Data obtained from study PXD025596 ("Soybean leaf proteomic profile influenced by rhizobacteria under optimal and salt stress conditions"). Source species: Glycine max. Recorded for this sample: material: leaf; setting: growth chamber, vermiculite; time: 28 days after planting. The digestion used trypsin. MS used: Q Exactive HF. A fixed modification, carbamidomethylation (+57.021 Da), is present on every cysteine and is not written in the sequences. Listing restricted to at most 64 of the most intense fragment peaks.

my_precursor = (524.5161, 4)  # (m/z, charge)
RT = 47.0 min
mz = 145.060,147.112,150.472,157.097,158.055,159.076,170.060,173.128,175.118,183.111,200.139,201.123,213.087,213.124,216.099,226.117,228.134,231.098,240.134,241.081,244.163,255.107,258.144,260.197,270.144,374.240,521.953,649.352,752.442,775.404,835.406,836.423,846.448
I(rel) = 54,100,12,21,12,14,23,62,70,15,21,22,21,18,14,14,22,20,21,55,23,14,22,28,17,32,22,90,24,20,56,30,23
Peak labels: 147.11: y1, 145.06: b2, 374.24: y3, 260.20: y2, 752.44: y7, 244.16: y4 2+, 255.11: b3-H2O
What it could be:
1) GSQEEEKKPSDQGAHINLK (90%)
Modified residues: none; Theoretical neutral mass: 2094.0342 Da; Error: +0.5 ppm; Intensity explained: 27%; Bonds covered: 6 of 18; Measured neutral mass: 2094.035 Da